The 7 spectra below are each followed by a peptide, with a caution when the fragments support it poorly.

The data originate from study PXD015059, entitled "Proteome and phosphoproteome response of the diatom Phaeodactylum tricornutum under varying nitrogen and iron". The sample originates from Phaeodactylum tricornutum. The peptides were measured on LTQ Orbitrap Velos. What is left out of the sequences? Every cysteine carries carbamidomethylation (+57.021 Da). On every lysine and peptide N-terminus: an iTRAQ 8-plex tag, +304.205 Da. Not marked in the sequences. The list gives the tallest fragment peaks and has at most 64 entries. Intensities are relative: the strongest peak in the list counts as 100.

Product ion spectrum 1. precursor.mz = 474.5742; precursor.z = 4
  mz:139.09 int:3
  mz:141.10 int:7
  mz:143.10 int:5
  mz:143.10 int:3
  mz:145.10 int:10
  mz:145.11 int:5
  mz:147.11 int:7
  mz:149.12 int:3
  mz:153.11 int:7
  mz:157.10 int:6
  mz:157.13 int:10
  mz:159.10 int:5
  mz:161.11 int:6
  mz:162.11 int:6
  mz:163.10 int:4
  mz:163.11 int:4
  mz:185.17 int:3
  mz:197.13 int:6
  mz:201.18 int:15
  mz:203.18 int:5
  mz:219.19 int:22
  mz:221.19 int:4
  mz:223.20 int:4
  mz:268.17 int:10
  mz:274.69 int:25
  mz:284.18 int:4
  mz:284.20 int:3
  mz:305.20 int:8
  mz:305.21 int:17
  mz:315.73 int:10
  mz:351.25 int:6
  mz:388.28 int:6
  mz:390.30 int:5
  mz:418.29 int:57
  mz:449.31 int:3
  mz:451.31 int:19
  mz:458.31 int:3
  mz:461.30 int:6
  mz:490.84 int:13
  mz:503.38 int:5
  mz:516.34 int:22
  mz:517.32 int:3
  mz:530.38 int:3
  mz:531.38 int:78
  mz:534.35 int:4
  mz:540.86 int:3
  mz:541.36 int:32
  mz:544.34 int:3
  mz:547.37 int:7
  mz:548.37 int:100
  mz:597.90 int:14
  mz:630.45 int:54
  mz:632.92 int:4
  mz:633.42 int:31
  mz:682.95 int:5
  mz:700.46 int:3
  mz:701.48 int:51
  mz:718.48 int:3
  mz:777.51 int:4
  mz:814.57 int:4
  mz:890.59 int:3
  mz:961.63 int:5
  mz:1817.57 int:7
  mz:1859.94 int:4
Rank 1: ILVAITKPK
Estimated confidence: 99%
Formula: C68[13C]21H159N20[15N]3O20
Fragment matches:
  mz:139.09 int:3 unassigned
  mz:141.10 int:7 unassigned
  mz:143.10 int:5 unassigned
  mz:143.10 int:3 unassigned
  mz:145.10 int:10 unassigned
  mz:145.11 int:5 unassigned
  mz:147.11 int:7 unassigned
  mz:149.12 int:3 unassigned
  mz:153.11 int:7 unassigned
  mz:157.10 int:6 unassigned
  mz:157.13 int:10 unassigned
  mz:159.10 int:5 unassigned
  mz:161.11 int:6 unassigned
  mz:162.11 int:6 unassigned
  mz:163.10 int:4 unassigned
  mz:163.11 int:4 unassigned
  mz:185.17 int:3 unassigned
  mz:197.13 int:6 unassigned
  mz:201.18 int:15 unassigned
  mz:203.18 int:5 unassigned
  mz:219.19 int:22 unassigned
  mz:221.19 int:4 unassigned
  mz:223.20 int:4 unassigned
  mz:268.17 int:10 unassigned
  mz:274.69 int:25 y2²⁺
  mz:284.18 int:4 unassigned
  mz:284.20 int:3 internal LVA
  mz:305.20 int:8 unassigned
  mz:305.21 int:17 whole tag
  mz:315.73 int:10 unassigned
  mz:351.25 int:6 unassigned
  mz:388.28 int:6 unassigned
  mz:390.30 int:5 a1
  mz:418.29 int:57 b1
  mz:449.31 int:3 unassigned
  mz:451.31 int:19 y1
  mz:458.31 int:3 unassigned
  mz:461.30 int:6 unassigned
  mz:490.84 int:13 y3²⁺
  mz:503.38 int:5 a2
  mz:516.34 int:22 internal TK-H2O
  mz:517.32 int:3 unassigned
  mz:530.38 int:3 unassigned
  mz:531.38 int:78 b2
  mz:534.35 int:4 internal TK
  mz:540.86 int:3 unassigned
  mz:541.36 int:32 y4²⁺
  mz:544.34 int:3 unassigned
  mz:547.37 int:7 unassigned
  mz:548.37 int:100 y2
  mz:597.90 int:14 y5²⁺
  mz:630.45 int:54 b3
  mz:632.92 int:4 unassigned
  mz:633.42 int:31 y6²⁺
  mz:682.95 int:5 y7²⁺
  mz:700.46 int:3 unassigned
  mz:701.48 int:51 b4
  mz:718.48 int:3 internal AITK
  mz:777.51 int:4 unassigned
  mz:814.57 int:4 b5
  mz:890.59 int:3 unassigned
  mz:961.63 int:5 unassigned
  mz:1817.57 int:7 unassigned
  mz:1859.94 int:4 unassigned

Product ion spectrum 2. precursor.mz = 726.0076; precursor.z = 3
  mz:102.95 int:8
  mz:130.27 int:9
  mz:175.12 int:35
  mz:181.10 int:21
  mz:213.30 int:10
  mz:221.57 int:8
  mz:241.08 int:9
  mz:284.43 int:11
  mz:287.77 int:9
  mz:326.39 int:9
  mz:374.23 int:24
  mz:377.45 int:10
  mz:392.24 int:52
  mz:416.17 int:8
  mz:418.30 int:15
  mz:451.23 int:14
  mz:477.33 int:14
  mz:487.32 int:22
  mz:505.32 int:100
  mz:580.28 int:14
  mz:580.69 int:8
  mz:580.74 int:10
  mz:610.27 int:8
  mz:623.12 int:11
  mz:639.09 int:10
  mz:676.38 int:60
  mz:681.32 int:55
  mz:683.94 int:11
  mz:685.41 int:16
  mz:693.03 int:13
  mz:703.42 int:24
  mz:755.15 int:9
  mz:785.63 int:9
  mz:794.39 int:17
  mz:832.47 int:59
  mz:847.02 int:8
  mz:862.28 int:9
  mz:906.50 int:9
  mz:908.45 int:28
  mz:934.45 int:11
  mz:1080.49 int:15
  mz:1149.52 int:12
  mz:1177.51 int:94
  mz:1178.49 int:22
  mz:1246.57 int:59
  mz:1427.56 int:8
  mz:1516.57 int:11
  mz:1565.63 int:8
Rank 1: SLPTQ[+0.9840]PS[+79.9663]GDNLTEFER
Estimated confidence: 90%
Formula: C83[13C]7H143N23[15N]O36P
Fragment matches:
  mz:102.95 int:8 unassigned
  mz:130.27 int:9 unassigned
  mz:175.12 int:35 y1
  mz:181.10 int:21 unassigned
  mz:213.30 int:10 unassigned
  mz:221.57 int:8 unassigned
  mz:241.08 int:9 unassigned
  mz:284.43 int:11 unassigned
  mz:287.77 int:9 unassigned
  mz:326.39 int:9 unassigned
  mz:374.23 int:24 unassigned
  mz:377.45 int:10 unassigned
  mz:392.24 int:52 b1
  mz:416.17 int:8 unassigned
  mz:418.30 int:15 unassigned
  mz:451.23 int:14 y3
  mz:477.33 int:14 a2
  mz:487.32 int:22 b2-H2O
  mz:505.32 int:100 b2
  mz:580.28 int:14 y4
  mz:580.69 int:8 unassigned
  mz:580.74 int:10 unassigned
  mz:610.27 int:8 unassigned
  mz:623.12 int:11 unassigned
  mz:639.09 int:10 unassigned
  mz:676.38 int:60 unassigned
  mz:681.32 int:55 y5
  mz:683.94 int:11 unassigned
  mz:685.41 int:16 b4-H2O
  mz:693.03 int:13 unassigned
  mz:703.42 int:24 b4
  mz:755.15 int:9 unassigned
  mz:785.63 int:9 unassigned
  mz:794.39 int:17 y6
  mz:832.47 int:59 b5
  mz:847.02 int:8 unassigned
  mz:862.28 int:9 unassigned
  mz:906.50 int:9 unassigned
  mz:908.45 int:28 y7
  mz:934.45 int:11 unassigned
  mz:1080.49 int:15 y9
  mz:1149.52 int:12 y10-H3PO4
  mz:1177.51 int:94 unassigned
  mz:1178.49 int:22 unassigned
  mz:1246.57 int:59 y11-H3PO4
  mz:1427.56 int:8 unassigned
  mz:1516.57 int:11 unassigned
  mz:1565.63 int:8 unassigned

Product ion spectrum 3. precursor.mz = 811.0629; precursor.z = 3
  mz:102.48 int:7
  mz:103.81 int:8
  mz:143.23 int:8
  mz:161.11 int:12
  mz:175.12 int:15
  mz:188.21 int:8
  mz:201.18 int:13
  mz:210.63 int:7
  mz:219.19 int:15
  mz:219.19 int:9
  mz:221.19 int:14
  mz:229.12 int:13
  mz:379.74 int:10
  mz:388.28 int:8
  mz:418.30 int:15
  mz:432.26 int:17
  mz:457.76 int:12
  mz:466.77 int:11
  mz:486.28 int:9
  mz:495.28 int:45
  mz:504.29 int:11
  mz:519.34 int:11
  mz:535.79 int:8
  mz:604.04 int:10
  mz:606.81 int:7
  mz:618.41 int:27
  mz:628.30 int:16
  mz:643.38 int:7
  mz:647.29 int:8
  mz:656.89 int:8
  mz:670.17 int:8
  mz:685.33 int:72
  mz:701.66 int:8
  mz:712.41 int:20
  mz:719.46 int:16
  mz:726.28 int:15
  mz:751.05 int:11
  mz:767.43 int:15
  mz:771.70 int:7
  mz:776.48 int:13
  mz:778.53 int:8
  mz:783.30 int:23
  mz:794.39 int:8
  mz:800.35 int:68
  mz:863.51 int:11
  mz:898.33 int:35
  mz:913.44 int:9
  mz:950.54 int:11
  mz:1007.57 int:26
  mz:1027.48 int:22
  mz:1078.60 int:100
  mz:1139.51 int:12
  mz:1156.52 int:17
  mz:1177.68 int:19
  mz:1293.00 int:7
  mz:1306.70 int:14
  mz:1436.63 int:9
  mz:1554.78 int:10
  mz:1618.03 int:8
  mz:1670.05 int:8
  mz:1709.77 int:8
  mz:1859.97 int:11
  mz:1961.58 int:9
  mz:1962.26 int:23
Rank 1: LTVTGSSGAVENIDGPSES[+79.9663]AR
Estimated confidence: 70%
Alternatives: LTVTGSSGAVENIDGPS[+79.9663]ESAR, probability 30%
Fragment matches for the first candidate:
  mz:102.48 int:7 unassigned
  mz:103.81 int:8 unassigned
  mz:143.23 int:8 unassigned
  mz:161.11 int:12 unassigned
  mz:175.12 int:15 y1
  mz:188.21 int:8 unassigned
  mz:201.18 int:13 unassigned
  mz:210.63 int:7 unassigned
  mz:219.19 int:15 unassigned
  mz:219.19 int:9 unassigned
  mz:221.19 int:14 unassigned
  mz:229.12 int:13 internal VE
  mz:379.74 int:10 unassigned
  mz:388.28 int:8 unassigned
  mz:418.30 int:15 b1
  mz:432.26 int:17 unassigned
  mz:457.76 int:12 unassigned
  mz:466.77 int:11 unassigned
  mz:486.28 int:9 unassigned
  mz:495.28 int:45 unassigned
  mz:504.29 int:11 unassigned
  mz:519.34 int:11 b2
  mz:535.79 int:8 unassigned
  mz:604.04 int:10 unassigned
  mz:606.81 int:7 unassigned
  mz:618.41 int:27 b3
  mz:628.30 int:16 y6-H3PO4
  mz:643.38 int:7 unassigned
  mz:647.29 int:8 unassigned
  mz:656.89 int:8 unassigned
  mz:670.17 int:8 unassigned
  mz:685.33 int:72 y7-H3PO4
  mz:701.66 int:8 unassigned
  mz:712.41 int:20 unassigned
  mz:719.46 int:16 b4
  mz:726.28 int:15 y6
  mz:751.05 int:11 unassigned
  mz:767.43 int:15 unassigned
  mz:771.70 int:7 unassigned
  mz:776.48 int:13 b5
  mz:778.53 int:8 unassigned
  mz:783.30 int:23 y7
  mz:794.39 int:8 unassigned
  mz:800.35 int:68 y8-H3PO4
  mz:863.51 int:11 b6
  mz:898.33 int:35 y8
  mz:913.44 int:9 y9-H3PO4
  mz:950.54 int:11 b7
  mz:1007.57 int:26 b8
  mz:1027.48 int:22 y10-H3PO4
  mz:1078.60 int:100 b9
  mz:1139.51 int:12 unassigned
  mz:1156.52 int:17 y11-H3PO4
  mz:1177.68 int:19 b10
  mz:1293.00 int:7 unassigned
  mz:1306.70 int:14 b11
  mz:1436.63 int:9 unassigned
  mz:1554.78 int:10 unassigned
  mz:1618.03 int:8 unassigned
  mz:1670.05 int:8 unassigned
  mz:1709.77 int:8 unassigned
  mz:1859.97 int:11 unassigned
  mz:1961.58 int:9 unassigned
  mz:1962.26 int:23 unassigned

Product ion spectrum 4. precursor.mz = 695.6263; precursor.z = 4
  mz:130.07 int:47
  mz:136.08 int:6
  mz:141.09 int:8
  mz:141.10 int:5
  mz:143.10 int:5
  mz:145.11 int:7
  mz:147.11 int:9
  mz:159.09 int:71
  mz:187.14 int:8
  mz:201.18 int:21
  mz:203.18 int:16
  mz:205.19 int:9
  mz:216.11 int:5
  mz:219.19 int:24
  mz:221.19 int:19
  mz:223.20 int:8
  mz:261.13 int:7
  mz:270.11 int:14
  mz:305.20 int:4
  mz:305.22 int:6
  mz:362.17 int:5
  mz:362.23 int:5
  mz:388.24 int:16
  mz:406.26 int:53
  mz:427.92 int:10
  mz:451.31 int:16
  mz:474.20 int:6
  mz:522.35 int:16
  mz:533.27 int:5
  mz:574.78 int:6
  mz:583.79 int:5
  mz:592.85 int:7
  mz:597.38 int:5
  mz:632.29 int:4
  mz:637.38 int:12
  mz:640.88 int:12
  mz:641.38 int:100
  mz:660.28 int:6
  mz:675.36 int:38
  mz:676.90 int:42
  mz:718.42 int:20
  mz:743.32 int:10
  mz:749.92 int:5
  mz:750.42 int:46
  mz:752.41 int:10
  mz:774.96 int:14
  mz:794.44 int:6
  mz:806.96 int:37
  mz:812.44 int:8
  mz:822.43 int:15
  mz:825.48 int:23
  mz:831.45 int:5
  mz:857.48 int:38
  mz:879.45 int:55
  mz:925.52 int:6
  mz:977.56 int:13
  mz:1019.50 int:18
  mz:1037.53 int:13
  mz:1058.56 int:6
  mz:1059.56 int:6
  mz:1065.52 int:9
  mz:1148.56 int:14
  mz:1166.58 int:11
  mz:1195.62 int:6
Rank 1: TPGDFGWTLM[+15.9949]APKDDAK isolated at M+1
Estimated confidence: 99%
Formula: C104[13C]21H196N29[15N]3O36S
Fragment matches:
  mz:130.07 int:47 unassigned
  mz:136.08 int:6 unassigned
  mz:141.09 int:8 unassigned
  mz:141.10 int:5 unassigned
  mz:143.10 int:5 unassigned
  mz:145.11 int:7 unassigned
  mz:147.11 int:9 unassigned
  mz:159.09 int:71 Imm-W
  mz:187.14 int:8 unassigned
  mz:201.18 int:21 unassigned
  mz:203.18 int:16 unassigned
  mz:205.19 int:9 unassigned
  mz:216.11 int:5 unassigned
  mz:219.19 int:24 unassigned
  mz:221.19 int:19 unassigned
  mz:223.20 int:8 unassigned
  mz:261.13 int:7 internal LM[+15.9949]
  mz:270.11 int:14 internal PGD
  mz:305.20 int:4 unassigned
  mz:305.22 int:6 whole tag
  mz:362.17 int:5 internal TLM[+15.9949]
  mz:362.23 int:5 unassigned
  mz:388.24 int:16 unassigned
  mz:406.26 int:53 b1
  mz:427.92 int:10 y6³⁺
  mz:451.31 int:16 y1
  mz:474.20 int:6 internal PGDFG
  mz:522.35 int:16 y2
  mz:533.27 int:5 unassigned
  mz:574.78 int:6 unassigned
  mz:583.79 int:5 unassigned
  mz:592.85 int:7 y5²⁺
  mz:597.38 int:5 unassigned
  mz:632.29 int:4 unassigned
  mz:637.38 int:12 y3
  mz:640.88 int:12 unassigned
  mz:641.38 int:100 y6²⁺
  mz:660.28 int:6 internal PGDFGW
  mz:675.36 int:38 b4
  mz:676.90 int:42 y7²⁺
  mz:718.42 int:20 y8-CH4SO²⁺
  mz:743.32 int:10 unassigned
  mz:749.92 int:5 unassigned
  mz:750.42 int:46 y8²⁺
  mz:752.41 int:10 y4
  mz:774.96 int:14 y9-CH4SO²⁺
  mz:794.44 int:6 a5
  mz:806.96 int:37 y9²⁺
  mz:812.44 int:8 unassigned
  mz:822.43 int:15 b5
  mz:825.48 int:23 y10-CH4SO²⁺
  mz:831.45 int:5 internal PKDDA
  mz:857.48 int:38 y10²⁺
  mz:879.45 int:55 b6
  mz:925.52 int:6 unassigned
  mz:977.56 int:13 unassigned
  mz:1019.50 int:18 unassigned
  mz:1037.53 int:13 a7
  mz:1058.56 int:6 unassigned
  mz:1059.56 int:6 unassigned
  mz:1065.52 int:9 b7
  mz:1148.56 int:14 b8-H2O
  mz:1166.58 int:11 b8
  mz:1195.62 int:6 unassigned

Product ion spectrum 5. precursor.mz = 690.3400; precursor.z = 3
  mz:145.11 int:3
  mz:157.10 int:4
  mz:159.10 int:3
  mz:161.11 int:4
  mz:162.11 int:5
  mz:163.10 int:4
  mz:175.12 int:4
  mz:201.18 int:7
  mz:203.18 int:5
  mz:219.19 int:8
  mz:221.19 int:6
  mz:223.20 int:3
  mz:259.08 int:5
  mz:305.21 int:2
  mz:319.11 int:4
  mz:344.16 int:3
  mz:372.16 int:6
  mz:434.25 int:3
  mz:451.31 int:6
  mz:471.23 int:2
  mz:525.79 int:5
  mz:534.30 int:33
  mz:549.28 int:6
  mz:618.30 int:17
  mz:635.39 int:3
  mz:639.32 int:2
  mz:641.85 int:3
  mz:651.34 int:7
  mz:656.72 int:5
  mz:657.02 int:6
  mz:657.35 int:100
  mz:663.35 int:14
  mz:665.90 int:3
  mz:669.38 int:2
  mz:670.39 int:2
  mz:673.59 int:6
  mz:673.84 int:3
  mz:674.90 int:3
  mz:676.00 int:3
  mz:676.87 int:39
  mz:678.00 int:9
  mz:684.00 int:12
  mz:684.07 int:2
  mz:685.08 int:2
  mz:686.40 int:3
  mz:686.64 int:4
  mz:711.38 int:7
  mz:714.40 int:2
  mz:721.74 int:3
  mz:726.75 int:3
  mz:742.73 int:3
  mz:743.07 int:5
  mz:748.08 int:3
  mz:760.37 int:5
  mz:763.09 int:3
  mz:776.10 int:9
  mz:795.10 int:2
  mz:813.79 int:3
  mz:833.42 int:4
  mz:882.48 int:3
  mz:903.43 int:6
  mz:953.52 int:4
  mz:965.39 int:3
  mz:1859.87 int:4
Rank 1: unknown

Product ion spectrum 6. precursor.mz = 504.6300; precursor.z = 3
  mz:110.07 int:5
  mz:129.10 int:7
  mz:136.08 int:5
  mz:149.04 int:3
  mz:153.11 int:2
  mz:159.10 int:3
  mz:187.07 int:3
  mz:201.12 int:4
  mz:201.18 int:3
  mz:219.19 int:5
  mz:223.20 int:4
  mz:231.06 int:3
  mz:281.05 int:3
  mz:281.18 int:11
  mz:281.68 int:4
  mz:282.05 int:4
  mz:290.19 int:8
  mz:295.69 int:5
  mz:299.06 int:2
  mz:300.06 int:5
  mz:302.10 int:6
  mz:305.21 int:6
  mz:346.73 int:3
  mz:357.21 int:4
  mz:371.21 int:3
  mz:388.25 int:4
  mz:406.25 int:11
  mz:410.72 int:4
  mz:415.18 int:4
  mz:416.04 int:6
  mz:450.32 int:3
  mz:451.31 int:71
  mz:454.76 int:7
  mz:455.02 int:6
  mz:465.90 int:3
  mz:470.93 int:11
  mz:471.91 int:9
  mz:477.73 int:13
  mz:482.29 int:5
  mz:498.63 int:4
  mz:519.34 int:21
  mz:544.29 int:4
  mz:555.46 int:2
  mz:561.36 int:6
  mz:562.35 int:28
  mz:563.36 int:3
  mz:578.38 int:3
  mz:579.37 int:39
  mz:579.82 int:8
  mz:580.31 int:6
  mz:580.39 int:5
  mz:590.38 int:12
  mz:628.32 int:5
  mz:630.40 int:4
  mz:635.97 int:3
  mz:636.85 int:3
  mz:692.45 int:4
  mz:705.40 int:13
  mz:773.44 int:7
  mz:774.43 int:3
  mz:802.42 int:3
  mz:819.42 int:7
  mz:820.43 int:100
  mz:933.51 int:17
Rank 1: TLADDLQK
Estimated confidence: 99%
Formula: C52[13C]14H114N16[15N]2O21
Fragment matches:
  mz:110.07 int:5 unassigned
  mz:129.10 int:7 unassigned
  mz:136.08 int:5 unassigned
  mz:149.04 int:3 unassigned
  mz:153.11 int:2 unassigned
  mz:159.10 int:3 unassigned
  mz:187.07 int:3 internal AD
  mz:201.12 int:4 unassigned
  mz:201.18 int:3 unassigned
  mz:219.19 int:5 unassigned
  mz:223.20 int:4 unassigned
  mz:231.06 int:3 internal DD
  mz:281.05 int:3 unassigned
  mz:281.18 int:11 unassigned
  mz:281.68 int:4 y2-NH3²⁺
  mz:282.05 int:4 unassigned
  mz:290.19 int:8 y2²⁺
  mz:295.69 int:5 unassigned
  mz:299.06 int:2 unassigned
  mz:300.06 int:5 unassigned
  mz:302.10 int:6 internal ADD
  mz:305.21 int:6 whole tag
  mz:346.73 int:3 y3²⁺
  mz:357.21 int:4 unassigned
  mz:371.21 int:3 unassigned
  mz:388.25 int:4 unassigned
  mz:406.25 int:11 b1
  mz:410.72 int:4 unassigned
  mz:415.18 int:4 internal LADD
  mz:416.04 int:6 unassigned
  mz:450.32 int:3 unassigned
  mz:451.31 int:71 y1
  mz:454.76 int:7 unassigned
  mz:455.02 int:6 unassigned
  mz:465.90 int:3 unassigned
  mz:470.93 int:11 unassigned
  mz:471.91 int:9 unassigned
  mz:477.73 int:13 unassigned
  mz:482.29 int:5 unassigned
  mz:498.63 int:4 unassigned
  mz:519.34 int:21 b2
  mz:544.29 int:4 unassigned
  mz:555.46 int:2 unassigned
  mz:561.36 int:6 y2-H2O
  mz:562.35 int:28 y2-NH3
  mz:563.36 int:3 y2-NH3 isotope
  mz:578.38 int:3 unassigned
  mz:579.37 int:39 y2
  mz:579.82 int:8 unassigned
  mz:580.31 int:6 unassigned
  mz:580.39 int:5 unassigned
  mz:590.38 int:12 b3
  mz:628.32 int:5 unassigned
  mz:630.40 int:4 unassigned
  mz:635.97 int:3 unassigned
  mz:636.85 int:3 unassigned
  mz:692.45 int:4 y3
  mz:705.40 int:13 b4
  mz:773.44 int:7 unassigned
  mz:774.43 int:3 unassigned
  mz:802.42 int:3 b5-H2O
  mz:819.42 int:7 unassigned
  mz:820.43 int:100 b5
  mz:933.51 int:17 b6

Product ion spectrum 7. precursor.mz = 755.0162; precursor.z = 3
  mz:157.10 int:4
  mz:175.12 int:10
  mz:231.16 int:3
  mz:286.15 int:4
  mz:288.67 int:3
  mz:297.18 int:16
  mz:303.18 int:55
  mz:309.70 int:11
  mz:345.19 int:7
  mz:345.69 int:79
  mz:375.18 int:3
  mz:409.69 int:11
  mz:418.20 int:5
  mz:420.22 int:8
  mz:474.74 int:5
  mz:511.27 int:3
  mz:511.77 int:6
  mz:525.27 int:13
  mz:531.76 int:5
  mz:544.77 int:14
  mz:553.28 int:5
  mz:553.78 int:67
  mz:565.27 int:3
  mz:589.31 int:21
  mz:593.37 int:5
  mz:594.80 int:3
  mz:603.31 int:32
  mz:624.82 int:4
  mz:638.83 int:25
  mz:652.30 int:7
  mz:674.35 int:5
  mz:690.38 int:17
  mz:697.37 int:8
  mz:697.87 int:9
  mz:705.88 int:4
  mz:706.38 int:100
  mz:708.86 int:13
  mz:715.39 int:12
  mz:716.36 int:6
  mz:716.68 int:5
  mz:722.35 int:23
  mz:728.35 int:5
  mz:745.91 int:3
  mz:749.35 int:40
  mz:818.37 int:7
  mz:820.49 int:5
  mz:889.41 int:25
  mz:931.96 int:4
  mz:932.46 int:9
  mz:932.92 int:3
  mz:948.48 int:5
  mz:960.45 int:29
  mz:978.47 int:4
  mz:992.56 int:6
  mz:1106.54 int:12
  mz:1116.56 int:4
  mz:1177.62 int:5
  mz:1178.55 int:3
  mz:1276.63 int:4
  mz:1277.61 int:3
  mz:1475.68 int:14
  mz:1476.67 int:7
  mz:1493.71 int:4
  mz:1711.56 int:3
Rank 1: unknown